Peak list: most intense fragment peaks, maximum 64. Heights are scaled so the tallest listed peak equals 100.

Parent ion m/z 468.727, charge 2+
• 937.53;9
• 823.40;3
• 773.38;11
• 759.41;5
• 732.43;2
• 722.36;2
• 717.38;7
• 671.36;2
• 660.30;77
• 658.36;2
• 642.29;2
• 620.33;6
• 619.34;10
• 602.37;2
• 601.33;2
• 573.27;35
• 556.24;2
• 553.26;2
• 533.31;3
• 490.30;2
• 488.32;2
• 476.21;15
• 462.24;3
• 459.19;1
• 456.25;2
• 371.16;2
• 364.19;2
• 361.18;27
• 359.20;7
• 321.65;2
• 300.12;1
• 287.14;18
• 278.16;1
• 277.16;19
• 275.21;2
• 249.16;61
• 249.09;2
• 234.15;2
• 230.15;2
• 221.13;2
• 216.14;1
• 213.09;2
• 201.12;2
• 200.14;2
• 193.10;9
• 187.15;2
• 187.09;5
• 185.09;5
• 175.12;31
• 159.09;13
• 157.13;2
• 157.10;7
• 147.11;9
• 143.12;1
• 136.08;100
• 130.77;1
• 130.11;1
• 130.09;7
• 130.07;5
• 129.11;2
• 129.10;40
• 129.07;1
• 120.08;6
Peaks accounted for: 175.12 = y(1) +R, 361.18 = y(3) +AD, 476.21 = y(4) +D, 573.27 = y(5) +P, 287.14 = y(5)++, 660.30 = y(6) +S, 773.38 = y(7) +L, 277.16 = b(2) +YL, 364.19 = b(3) +S, 459.19 = y(4)-NH3, 556.24 = y(5)-NH3, 642.29 = y(6)-H2O, 321.65 = y(6)-H2O++, 249.16 = a(2), 157.10 = internal SP-CO, 185.09 = internal SP, 201.12 = internal LS, 213.09 = internal PD, 300.12 = internal SPD, 371.16 = internal SPDA, 129.11 = imm(R), 136.08 = imm(Y)
Best hit: YLSPDADR (99%)
Bonds covered: 6 of 7
Neutral mass: 935.439 Da
Residues whose order the peaks leave open: A6-D7

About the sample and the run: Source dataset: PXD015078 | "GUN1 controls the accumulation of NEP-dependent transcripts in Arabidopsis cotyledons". In terms of species, the sample is from Arabidopsis thaliana. Experimental condition: strain: Col-0; genotype: wild type; material: seedlings (cotyledons); treatment: none (no lincomycin); time: 6 days after sowing; extract: soluble protein fraction. The proteins had been digested by trypsin. Data were collected on Q Exactive.